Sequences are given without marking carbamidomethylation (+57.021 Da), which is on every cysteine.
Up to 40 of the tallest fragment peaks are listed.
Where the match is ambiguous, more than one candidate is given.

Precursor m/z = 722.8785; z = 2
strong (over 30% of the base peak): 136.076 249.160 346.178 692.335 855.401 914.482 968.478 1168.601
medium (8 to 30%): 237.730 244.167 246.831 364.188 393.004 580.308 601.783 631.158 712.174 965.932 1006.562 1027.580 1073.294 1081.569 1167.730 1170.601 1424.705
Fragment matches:
692.34 y6
855.40 y7
968.48 y8
1081.57 y9
1168.60 y10
364.19 b3
346.18 b3-18
249.16 a2
136.08 immonium Y
Proposed peptide: YLSLLYPSEGFR (90%)
Chemical formula: C69H101N15O19 | Calculated mass: 1443.7398 Da | Matched intensity: 60% | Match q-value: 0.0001 | Source protein: Protein mono-ADP-ribosyltransferase PARP4 (Parp4, E9PYK3) | Protein positions: 952-963

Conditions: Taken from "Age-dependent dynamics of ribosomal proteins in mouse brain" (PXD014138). organism=Mus musculus. Ribosome-enriched fractions briefly run into 1D SDS gel, reduced (DTT), alkylated (iodoacetamide), in-gel trypsin digested; nano-LC on 500 mm x 75 µm C18 column (Ultimate 3000) with Orbitrap Fusion, DDA and DIA acquisition. Sample conditions: strain: CD-1 IGS. Protease: trypsin. Instrument for these spectra: Orbitrap Fusion.